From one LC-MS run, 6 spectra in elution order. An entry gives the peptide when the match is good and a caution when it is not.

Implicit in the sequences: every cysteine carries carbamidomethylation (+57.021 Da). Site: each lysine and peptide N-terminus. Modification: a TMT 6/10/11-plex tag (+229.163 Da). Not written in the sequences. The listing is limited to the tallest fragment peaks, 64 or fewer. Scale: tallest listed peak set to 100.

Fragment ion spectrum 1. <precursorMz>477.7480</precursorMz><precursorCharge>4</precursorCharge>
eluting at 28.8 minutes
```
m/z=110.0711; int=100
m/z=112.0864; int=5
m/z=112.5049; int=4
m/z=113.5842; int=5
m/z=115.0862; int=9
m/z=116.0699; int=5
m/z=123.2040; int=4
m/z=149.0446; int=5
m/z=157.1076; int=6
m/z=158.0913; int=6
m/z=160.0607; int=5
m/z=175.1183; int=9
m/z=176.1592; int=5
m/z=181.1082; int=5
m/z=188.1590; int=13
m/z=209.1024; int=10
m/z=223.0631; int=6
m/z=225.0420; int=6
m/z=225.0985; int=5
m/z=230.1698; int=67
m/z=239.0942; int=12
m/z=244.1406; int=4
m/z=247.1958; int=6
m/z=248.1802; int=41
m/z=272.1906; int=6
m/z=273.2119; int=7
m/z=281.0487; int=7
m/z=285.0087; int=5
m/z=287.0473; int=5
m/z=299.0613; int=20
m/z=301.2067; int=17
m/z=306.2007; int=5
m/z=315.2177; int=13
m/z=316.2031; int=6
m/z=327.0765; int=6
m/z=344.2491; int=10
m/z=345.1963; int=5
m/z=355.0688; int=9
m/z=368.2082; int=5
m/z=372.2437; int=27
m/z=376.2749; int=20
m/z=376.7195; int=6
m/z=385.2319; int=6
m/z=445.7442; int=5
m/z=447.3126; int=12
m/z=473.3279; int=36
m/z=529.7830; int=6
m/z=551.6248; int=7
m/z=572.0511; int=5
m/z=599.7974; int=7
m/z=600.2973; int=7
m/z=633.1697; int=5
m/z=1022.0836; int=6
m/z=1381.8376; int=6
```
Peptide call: AAHSRNS[+79.9663]MDRPK [0.90] / AAHS[+79.9663]RNSMDRPK [0.05]
These differ only in where the modification sits.
Order taken from the database: H3-R5, N6-D9
What each peak is for the first candidate: 110.0711 immonium H, 230.1698 tag ion, 473.3279 y2+, 372.2437 b2+, 376.2749 y1+, 301.2067 b1+, 315.2177 y3++, 344.2491 a2+, 273.2119 a1+, 376.7195 b5++, 529.7830 y7-H3PO4++, 368.2082 b5-NH3++, 112.0864 immonium R-NH3

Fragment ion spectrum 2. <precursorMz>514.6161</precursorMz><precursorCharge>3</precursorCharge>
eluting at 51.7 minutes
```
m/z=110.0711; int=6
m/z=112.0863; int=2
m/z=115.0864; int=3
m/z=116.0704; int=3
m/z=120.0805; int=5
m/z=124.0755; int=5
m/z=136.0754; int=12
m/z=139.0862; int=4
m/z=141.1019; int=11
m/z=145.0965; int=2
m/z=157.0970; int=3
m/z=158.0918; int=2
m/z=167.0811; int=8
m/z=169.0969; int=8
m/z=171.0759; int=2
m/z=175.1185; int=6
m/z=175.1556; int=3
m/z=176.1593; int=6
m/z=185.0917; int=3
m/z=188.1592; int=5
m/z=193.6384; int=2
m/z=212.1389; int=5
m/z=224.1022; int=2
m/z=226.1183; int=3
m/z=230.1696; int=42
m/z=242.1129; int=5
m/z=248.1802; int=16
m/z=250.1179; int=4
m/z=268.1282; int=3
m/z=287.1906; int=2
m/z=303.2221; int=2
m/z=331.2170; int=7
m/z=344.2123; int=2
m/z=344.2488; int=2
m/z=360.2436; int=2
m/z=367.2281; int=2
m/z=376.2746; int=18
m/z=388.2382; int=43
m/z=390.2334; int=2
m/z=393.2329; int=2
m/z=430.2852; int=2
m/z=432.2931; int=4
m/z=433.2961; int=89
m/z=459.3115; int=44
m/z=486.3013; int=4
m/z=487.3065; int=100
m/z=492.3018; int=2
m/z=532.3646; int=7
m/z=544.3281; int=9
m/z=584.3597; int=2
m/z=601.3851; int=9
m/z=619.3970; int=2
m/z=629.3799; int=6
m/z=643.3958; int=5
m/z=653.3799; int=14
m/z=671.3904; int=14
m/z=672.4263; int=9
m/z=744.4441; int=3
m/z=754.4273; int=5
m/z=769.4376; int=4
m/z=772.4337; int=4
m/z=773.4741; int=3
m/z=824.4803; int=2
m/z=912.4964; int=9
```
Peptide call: TGVPSTAS[+79.9663]VGK [0.95]
Order taken from the database: A7-S8
What each peak is: 487.3065 b3+, 433.2961 y2+, 459.3115 a3+, 388.2382 b2+, 230.1696 tag ion, 376.2746 y1+, 653.3799 b5-H2O+, 671.3904 b5+, 601.3851 y4-H3PO4+, 912.4964 b8-H3PO4+, 672.4263 y5-H3PO4+, 167.0811 int PS-H2O, 532.3646 y3+, 331.2170 b1+, 754.4273 b6-H2O+, 643.3958 a5+, 772.4337 b6+, 185.0917 int PS, 157.0970 int GV, 773.4741 y6-H3PO4+, 744.4441 a6+, 584.3597 b4+, 303.2221 a1+, 360.2436 a2+

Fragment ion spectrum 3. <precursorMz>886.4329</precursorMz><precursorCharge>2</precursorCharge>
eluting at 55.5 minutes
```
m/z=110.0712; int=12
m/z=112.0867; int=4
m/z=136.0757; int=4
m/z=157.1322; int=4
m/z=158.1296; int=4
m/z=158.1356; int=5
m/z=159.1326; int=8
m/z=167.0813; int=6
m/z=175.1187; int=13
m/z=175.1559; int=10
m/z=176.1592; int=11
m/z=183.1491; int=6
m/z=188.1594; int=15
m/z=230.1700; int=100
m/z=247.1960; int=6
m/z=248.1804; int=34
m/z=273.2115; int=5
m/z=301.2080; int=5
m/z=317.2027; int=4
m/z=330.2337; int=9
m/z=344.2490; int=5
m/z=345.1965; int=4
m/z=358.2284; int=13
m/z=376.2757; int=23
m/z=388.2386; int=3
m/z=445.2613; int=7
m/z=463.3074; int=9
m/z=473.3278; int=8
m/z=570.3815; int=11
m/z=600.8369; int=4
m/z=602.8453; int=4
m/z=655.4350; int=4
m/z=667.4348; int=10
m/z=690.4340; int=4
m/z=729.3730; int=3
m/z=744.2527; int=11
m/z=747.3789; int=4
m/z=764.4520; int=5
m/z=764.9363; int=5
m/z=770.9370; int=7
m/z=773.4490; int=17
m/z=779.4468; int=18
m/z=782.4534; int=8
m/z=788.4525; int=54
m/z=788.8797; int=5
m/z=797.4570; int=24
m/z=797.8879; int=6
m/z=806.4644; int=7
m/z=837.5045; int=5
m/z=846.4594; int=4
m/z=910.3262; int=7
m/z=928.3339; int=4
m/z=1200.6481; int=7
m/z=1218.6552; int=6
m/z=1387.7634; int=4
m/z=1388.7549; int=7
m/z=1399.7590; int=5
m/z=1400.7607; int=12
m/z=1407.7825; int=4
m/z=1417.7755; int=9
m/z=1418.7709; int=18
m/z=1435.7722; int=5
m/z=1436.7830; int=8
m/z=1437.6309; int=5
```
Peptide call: QSS[+79.9663]S[+79.9663]RFNLSK [0.80] / QS[+79.9663]S[+79.9663]SRFNLSK [0.05]
These differ only in where the modification sits.
What each peak is for the first candidate: 230.1700 tag ion, 376.2757 y1+, 358.2284 b1+, 330.2337 a1+, 463.3074 y2+, 445.2613 b2+, 837.5045 y5+, 690.4340 y4+, 112.0867 immonium R-NH3

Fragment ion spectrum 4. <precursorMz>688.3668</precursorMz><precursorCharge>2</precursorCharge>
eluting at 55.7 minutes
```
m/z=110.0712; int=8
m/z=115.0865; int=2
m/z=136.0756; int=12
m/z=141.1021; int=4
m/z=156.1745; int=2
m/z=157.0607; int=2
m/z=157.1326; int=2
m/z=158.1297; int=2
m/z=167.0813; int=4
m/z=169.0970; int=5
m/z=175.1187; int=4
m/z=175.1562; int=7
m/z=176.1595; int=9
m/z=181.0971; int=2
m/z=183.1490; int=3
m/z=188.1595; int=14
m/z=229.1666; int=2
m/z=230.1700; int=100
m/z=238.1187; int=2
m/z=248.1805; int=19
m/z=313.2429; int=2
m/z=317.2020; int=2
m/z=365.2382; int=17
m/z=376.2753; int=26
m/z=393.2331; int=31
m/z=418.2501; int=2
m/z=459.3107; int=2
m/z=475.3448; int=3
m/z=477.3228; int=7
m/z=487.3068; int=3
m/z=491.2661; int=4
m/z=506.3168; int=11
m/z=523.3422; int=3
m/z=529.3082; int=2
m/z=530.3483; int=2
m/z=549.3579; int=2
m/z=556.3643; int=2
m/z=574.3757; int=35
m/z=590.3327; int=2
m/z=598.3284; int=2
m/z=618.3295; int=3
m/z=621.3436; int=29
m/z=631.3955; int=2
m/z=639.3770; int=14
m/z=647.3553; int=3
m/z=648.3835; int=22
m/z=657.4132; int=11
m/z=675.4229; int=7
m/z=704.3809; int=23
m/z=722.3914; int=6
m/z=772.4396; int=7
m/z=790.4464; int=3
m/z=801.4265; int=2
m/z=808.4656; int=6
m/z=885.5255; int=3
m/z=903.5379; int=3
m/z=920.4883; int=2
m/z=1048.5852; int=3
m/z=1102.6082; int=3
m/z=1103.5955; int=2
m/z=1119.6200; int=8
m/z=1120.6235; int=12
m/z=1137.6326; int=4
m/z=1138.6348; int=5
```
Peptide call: YLDT[+79.9663]PTK [0.99]
Order taken from the database: none
What each peak is: 230.1700 tag ion, 574.3757 y3+, 393.2331 b1+, 621.3436 b3+, 376.2753 y1+, 704.3809 b4-H3PO4+, 365.2382 a1+, 639.3770 prec-H3PO4++, 136.0756 immonium Y, 657.4132 y4-H3PO4+, 506.3168 b2+, 772.4396 y5-H3PO4+, 477.3228 y2+, 885.5255 y6-H3PO4+, 459.3107 y2-H2O+, 556.3643 y3-H2O+, 801.4265 b5-H3PO4+

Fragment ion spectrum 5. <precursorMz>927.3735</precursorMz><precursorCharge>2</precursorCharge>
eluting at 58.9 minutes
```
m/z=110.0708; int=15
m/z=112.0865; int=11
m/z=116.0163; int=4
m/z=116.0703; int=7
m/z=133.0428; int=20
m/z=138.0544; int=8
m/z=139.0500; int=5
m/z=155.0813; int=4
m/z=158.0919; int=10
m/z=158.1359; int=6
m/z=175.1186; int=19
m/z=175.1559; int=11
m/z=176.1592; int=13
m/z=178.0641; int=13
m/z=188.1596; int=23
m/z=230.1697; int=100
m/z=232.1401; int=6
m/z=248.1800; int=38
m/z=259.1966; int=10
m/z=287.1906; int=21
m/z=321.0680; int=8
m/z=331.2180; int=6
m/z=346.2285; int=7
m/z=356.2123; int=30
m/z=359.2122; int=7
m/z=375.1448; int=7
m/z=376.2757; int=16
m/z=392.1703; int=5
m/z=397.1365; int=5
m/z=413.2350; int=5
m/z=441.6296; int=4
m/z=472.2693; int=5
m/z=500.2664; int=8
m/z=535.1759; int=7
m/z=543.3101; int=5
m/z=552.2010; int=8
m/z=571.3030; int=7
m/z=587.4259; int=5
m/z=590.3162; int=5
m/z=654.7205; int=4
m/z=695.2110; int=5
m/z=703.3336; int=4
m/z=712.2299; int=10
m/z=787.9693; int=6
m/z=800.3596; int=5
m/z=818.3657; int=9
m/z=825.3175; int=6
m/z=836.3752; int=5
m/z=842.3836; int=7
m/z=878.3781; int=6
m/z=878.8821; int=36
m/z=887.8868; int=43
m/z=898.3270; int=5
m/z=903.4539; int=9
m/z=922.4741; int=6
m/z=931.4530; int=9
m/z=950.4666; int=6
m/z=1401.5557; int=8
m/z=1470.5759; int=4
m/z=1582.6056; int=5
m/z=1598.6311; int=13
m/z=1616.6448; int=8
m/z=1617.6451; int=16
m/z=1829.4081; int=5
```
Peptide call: GS[+79.9663]GSACSLLCCCGR [0.90] / GSGS[+79.9663]ACSLLCCCGR [0.05]
These differ only in where the modification sits.
Order taken from the database: S2-L8
What each peak is for the first candidate: 230.1697 tag ion, 356.2123 b2-H3PO4+, 287.1906 b1+, 133.0428 immonium C(cam), 175.1186 y1+, 112.0865 immonium R-NH3, 259.1966 a1+, 712.2299 y5+, 158.0919 y1-NH3+, 931.4530 b8-H3PO4+, 818.3657 b7-H3PO4+, 552.2010 y4+, 500.2664 b4-H3PO4+, 535.1759 y4-NH3+, 375.1448 y3-NH3+, 571.3030 b5-H3PO4+, 878.3781 prec-H3PO4++, 232.1401 y2+, 825.3175 y6+, 392.1703 y3+, 413.2350 b3-H3PO4+, 695.2110 y5-NH3+, 898.3270 b7-H2O+

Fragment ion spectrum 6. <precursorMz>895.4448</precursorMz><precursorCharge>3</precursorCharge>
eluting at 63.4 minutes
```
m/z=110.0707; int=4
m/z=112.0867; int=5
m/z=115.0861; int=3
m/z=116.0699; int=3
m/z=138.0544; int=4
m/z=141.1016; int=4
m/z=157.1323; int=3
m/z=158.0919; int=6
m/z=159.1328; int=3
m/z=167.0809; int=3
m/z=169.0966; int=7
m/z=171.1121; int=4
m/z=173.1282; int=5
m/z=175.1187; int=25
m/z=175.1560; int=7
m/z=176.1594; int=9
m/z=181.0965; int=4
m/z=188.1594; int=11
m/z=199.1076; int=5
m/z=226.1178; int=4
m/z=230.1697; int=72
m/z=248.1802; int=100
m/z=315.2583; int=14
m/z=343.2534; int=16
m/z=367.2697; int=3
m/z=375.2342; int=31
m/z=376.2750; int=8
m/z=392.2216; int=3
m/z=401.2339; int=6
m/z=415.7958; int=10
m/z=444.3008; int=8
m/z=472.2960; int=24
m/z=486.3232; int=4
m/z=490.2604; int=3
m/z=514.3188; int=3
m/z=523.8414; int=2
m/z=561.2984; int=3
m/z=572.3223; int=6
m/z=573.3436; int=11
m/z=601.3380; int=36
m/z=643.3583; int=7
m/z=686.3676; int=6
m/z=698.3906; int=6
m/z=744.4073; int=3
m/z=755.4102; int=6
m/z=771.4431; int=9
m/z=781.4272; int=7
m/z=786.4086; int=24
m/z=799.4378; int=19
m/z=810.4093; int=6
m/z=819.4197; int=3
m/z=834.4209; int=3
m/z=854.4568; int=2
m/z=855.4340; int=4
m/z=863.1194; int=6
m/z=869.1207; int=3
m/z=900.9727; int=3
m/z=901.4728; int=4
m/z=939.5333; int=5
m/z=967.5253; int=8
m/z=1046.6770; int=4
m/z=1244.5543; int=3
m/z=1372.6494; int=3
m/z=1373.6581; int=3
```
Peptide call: GNIETT[+79.9663]SEDGQVFS[+79.9663]PKK [0.55] / GNIETTS[+79.9663]EDGQVFS[+79.9663]PKK [0.30]
These differ only in where the modification sits.
What each peak is for the first candidate: 230.1697 tag ion, 415.7958 y3++, 376.2750 y1+, 643.3583 b4+, 401.2339 b2+, 486.3232 a3+, 1046.6770 y5-H3PO4+, 744.4073 b5+, 514.3188 b3+, 367.2697 y2++, 523.8414 y5-H3PO4++

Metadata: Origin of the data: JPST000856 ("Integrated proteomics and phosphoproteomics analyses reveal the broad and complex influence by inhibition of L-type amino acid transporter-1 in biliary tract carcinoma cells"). The specimen is from Homo sapiens. Experimental condition: strain: KKU-213; material: biliary tract cancer cells; extract: IMAC phosphopeptide enrichment. Proteins were cut into peptides with trypsin. Instrument: Q Exactive.